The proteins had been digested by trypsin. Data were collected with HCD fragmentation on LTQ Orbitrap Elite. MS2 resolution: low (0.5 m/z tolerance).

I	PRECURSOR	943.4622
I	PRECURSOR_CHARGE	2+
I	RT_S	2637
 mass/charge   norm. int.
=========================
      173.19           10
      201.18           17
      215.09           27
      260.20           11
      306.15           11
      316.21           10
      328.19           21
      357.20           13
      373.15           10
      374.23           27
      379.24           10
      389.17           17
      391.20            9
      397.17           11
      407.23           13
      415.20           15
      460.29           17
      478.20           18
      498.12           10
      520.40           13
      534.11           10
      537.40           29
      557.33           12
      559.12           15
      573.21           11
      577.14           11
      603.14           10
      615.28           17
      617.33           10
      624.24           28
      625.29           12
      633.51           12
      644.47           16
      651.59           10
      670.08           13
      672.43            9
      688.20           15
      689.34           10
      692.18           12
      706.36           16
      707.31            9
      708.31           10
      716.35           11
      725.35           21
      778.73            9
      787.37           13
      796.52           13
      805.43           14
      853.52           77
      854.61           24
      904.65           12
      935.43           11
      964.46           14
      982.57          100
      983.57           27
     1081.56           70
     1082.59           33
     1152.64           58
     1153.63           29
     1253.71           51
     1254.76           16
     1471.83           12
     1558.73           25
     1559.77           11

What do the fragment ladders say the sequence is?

The neutral mass is 1884.910 Da for the 2+ precursor at m/z 943.4622.

The y-ion series, read from the C-terminus, with a start of 19.018 (water plus a proton):
y2 260.20: +241.18 = tentatively K/Q + L/I, order unknown
y3 374.23: +114.03 = N
y4 537.40: +163.17 = Y
y5 624.24: +86.84 = S
y6 725.35: +101.11 = T
y7 796.52: +71.17 = A
y8 853.52: +57.00 = G
y9 982.57: +129.05 = E
y10 1081.56: +98.99 = V
y11 1152.64: +71.08 = A
y12 1253.71: +101.07 = T
y(n) 1471.83: +218.12 = tentatively A + F, or A + M(+15.99), or C + D, or M + S, order unknown
y(n) 1558.73: +86.90 = S
From the last y ion to the intact peptide (MH+): 327.19 = an unread stretch

b ladder, starting at 1.007 for a proton, read from the N-terminus:
b2 215.09: +214.08 = tentatively D + V, or L/I + T, order unknown
b3 328.19: +113.10 = L/I
b4 415.20: +87.01 = S
b(n) 805.43: +390.23 = an unread stretch

These steps get as far as [214.08 Da]LS[218.12 Da]TAVEGATSYN[241.18 Da], leaving the gaps open. Any L could be I.

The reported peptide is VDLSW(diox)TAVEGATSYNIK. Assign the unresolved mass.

The gap of 214.08 is VD, calculated 214.095.
The gap of 218.12 is W(diox), calculated 218.069.
The gap of 241.18 is IK, calculated 241.179.
Its calculated mass is 1884.911 Da, and the precursor gives 1884.910.

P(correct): 90%
Peak assignments:
982.57	y9
853.52	y8
1081.56	y10
1152.64	y11
1253.71	y12
1082.59	y10 isotope
537.40	y4
1153.63	y11 isotope
624.24	y5
374.23	y3
983.57	y9 isotope
215.09	b2
1558.73	y14
854.61	y8 isotope
328.19	b3
725.35	y6
615.28	b5-18
706.36	a6
1254.76	y12 isotope
415.20	b4
805.43	b7
964.46	y9-18
357.20	y3-17
796.52	y7
787.37	b7-18
1471.83	y13
625.29	y5 isotope
260.20	y2
716.35	b6-18
397.17	b4-18
1559.77	y14 isotope
708.31	y6-17